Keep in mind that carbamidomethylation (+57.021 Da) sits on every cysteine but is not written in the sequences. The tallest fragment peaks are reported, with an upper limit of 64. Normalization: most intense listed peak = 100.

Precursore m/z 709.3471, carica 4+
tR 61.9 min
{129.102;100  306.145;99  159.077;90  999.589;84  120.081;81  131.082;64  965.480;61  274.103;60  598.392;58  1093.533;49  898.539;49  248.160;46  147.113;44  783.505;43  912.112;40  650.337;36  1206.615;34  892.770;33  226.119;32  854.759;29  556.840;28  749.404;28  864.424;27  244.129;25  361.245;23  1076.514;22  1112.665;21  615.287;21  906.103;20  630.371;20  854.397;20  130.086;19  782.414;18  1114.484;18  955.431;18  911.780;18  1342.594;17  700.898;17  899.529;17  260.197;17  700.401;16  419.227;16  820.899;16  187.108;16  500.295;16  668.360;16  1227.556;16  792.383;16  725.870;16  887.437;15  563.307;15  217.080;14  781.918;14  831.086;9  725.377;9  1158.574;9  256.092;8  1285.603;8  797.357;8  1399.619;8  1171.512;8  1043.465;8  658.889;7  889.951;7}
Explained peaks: 147.113 [y(1) +K], 248.160 [y(2) +T], 361.245 [y(3) +I], 563.307 [y(5) +SD], 650.337 [y(6) +S], 749.404 [y(7) +V], 864.424 [y(8) +D], 965.480 [y(9) +T], 1093.533 [y(10) +Q], 1206.615 [y(11) +L], 725.377 [y(13)++ +DK], 781.918 [y(14)++ +I], 889.951 [y(16)++ +SE], 892.770 [y(24)+++], 911.780 [y(25)+++ +G], 159.077 [b(2) +TG], 274.103 [b(3) +D], 615.287 [b(6) +ANR], 955.431 [b(9) +PQD], 129.102 [y(1)-H2O], 130.086 [y(1)-NH3], 1076.514 [y(10)-NH3], 256.092 [b(3)-H2O], 1285.603 [b(24)-NH3++], 131.082 [a(2)], 187.108 [int. VS], 217.080 [int. DT], 226.119 [int. PQ], 244.129 [int. DK], 782.414 [y(14)++ 13C], 912.112 [y(25)+++ 13C]
Likeliest peptide: TGDANRPQDTSEIDKLQTDVSSDITK
Assignment confidence: 0.99
Elemental formula: C115H192N34O49; Theoretical neutral mass: 2833.3577 Da; Precursor mass error: +0.5 ppm; Matched intensity: 54%; Bond coverage: 18 of 25; Species: Solanum lycopersicum; Stretches of unproven order: A4-R6, P7-D9, S11-E12, D14-K15, S22-D23
Likely co-fragmented peptide: TGFLTDGKPIQLK (2+), giving 260.197 [y(2)], 306.145 [b(3)], 419.227 [b(4)], 598.392 [y(5)], 783.505 [y(7)], 898.539 [y(8)], 999.589 [y(9)], 1112.665 [y(10)]

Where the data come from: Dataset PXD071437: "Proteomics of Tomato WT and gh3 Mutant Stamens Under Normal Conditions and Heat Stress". Species of origin: Solanum lycopersicum. The sample: strain: Micro-Tom; material: stamens from 10 mm floral buds. Proteins were proteolysed with trypsin. Acquisition instrument: Q Exactive.